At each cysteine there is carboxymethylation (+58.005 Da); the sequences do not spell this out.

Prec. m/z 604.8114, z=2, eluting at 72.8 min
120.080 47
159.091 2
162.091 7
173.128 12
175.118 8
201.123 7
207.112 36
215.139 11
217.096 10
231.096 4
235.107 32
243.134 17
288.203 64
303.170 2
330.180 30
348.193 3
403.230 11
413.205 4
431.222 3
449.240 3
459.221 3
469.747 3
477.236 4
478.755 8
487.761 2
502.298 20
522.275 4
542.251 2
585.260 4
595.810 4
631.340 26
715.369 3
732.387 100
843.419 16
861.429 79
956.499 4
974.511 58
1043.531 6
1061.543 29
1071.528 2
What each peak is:
175.118,y1
288.203,y2
403.230,y3
502.298,y4
631.340,y5
732.387,y6
861.429,y7
431.222,y7²⁺
974.511,y8
487.761,y8²⁺
1061.543,y9
235.107,b2
348.193,b3
477.236,b4
843.419,y7-H2O
956.499,y8-H2O
478.755,y8-H2O²⁺
1043.531,y9-H2O
522.275,y9-H2O²⁺
217.096,b2-H2O
330.180,b3-H2O
459.221,b4-H2O
207.112,a2
449.240,a4
595.810,precursor-H2O²⁺
173.128,int(SL-CO)
201.123,int(SL)
215.139,int(LE-CO)
231.096,int(ET)
243.134,int(LE)
120.080,imm. F
Leading candidate: FSLETEVDLR
Confidence: very high
Modified residues: none
Chemical formula: C53H85N13O19
Theoretical neutral mass: 1207.6085 Da
Precursor mass error: -0.2 ppm
Intensity explained: 96%
Cleavages seen: 9 of 9
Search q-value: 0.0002
Protein: Plasminogen activator inhibitor 1 (SERPINE1, P05121)
Position in protein: 301-310
Organism: Homo sapiens
Observed mass: 1207.608 Da
Order not fixed by the main ion series: none

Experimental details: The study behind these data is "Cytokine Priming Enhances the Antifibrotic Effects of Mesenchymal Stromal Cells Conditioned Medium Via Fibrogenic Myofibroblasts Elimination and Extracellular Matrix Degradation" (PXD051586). The sample was sourced from Homo sapiens. Sample details: strain: adipose-derived mesenchymal stromal cells; material: conditioned medium; treatment: none (resting); extract: proteins retained on 3 kDa filter. The digest was prepared with trypsin. Measurements were performed with Orbitrap Fusion as the instrument.